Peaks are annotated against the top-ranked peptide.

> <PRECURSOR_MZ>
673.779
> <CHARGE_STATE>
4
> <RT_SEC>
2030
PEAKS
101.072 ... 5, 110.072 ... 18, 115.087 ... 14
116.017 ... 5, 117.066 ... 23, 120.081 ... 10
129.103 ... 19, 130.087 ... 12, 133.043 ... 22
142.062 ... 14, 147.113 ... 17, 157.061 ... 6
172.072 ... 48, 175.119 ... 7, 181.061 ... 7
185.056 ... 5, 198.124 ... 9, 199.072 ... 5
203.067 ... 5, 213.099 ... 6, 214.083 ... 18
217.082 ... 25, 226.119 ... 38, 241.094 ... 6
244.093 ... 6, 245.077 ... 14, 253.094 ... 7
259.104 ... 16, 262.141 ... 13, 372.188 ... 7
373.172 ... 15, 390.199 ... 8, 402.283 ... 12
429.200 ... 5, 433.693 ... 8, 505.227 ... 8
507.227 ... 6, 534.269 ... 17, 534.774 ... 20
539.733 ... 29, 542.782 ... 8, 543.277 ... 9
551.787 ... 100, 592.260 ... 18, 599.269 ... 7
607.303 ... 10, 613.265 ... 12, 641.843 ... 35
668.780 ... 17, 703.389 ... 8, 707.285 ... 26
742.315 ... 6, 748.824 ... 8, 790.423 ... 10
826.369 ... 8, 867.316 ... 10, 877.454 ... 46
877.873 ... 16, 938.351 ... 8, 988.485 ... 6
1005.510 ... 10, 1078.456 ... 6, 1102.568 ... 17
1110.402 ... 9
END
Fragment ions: {"y1 +K": 147.113, "y2 +D": 262.141, "y3 +Q": 390.199, "y4 +D": 505.227, "y5 +S": 592.260, "y6 +D": 707.285, "y7 +C[Carbamidomethyl]": 867.316, "y8 +A": 938.351, "y10 +GD": 1110.402, "b2 +[Carbamidomethyl]-SN": 259.104, "b11 2+": 668.780, "b12 2+ +F": 742.315, "b15 2+ +VGD": 877.873, "y1-H2O": 129.103, "y1-NH3": 130.087, "y3-H2O": 372.188, "y3-NH3": 373.172, "b2-H2O": 241.094, "a1": 117.066, "internal-GDA": 244.093, "imm. Q": 101.072, "imm. H": 110.072, "imm. F": 120.081, "imm. C(cam)": 133.043}
Matches:
1. [Carbamidomethyl]-SNPDQRDVDHDFVGDAC[Carbamidomethyl]DSDQDK (75%)

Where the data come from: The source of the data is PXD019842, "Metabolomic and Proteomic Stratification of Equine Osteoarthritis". Species of origin: Equus caballus. Synovial fluid from horses with varying osteoarthritis severity was analysed by label-free proteomics, both native and after ProteoMiner depletion. The study aims to find protein markers that stratify osteoarthritis severity. Sample details: material: synovial fluid; extract: ProteoMiner depleted. Digestion of the proteins employed trypsin. Measured on Q Exactive.